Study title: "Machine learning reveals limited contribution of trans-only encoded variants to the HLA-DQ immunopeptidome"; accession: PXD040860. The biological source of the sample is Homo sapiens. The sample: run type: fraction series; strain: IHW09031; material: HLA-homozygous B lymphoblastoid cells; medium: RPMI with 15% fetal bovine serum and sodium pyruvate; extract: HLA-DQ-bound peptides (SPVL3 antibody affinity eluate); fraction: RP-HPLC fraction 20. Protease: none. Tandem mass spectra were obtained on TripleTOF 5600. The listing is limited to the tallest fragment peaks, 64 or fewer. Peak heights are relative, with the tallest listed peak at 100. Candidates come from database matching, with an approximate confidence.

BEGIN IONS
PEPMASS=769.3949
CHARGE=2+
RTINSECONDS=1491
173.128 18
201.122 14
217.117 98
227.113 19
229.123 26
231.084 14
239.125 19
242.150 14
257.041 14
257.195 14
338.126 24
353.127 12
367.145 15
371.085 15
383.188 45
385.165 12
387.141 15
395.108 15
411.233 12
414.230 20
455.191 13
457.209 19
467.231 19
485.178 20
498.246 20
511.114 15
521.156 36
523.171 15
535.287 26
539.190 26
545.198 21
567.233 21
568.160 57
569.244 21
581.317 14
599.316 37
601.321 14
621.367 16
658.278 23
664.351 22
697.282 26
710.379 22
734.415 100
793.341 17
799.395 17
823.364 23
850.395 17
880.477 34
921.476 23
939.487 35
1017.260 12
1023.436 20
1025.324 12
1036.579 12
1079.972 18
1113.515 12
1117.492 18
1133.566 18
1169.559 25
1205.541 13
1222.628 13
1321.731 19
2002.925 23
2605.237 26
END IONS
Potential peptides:
* LDEAASAPAIPEGVPT, probability 90%
PTMs: none
Elemental formula: C67H108N16O25
Matched intensity: 25%
Bonds covered: 6 of 15
Protein match: Charged multivesicular body protein 5 (CHMP5, Q9NZZ3)
Location: 183-198
Organism: Homo sapiens
Precursor neutral mass: 1536.775 Da
Residues whose order the peaks leave open: L1-D2, E3-A7, P8-I10, E12-G13, P15-T16
What each peak is:
201.12 a2
217.12 y2
229.12 b2
411.23 internal AIPE
569.24 b6-H2O
581.32 y6-H2O
599.32 y6
658.28 b7
880.48 y9
921.48 b10-H2O
939.49 b10
1036.58 b11
1222.63 b13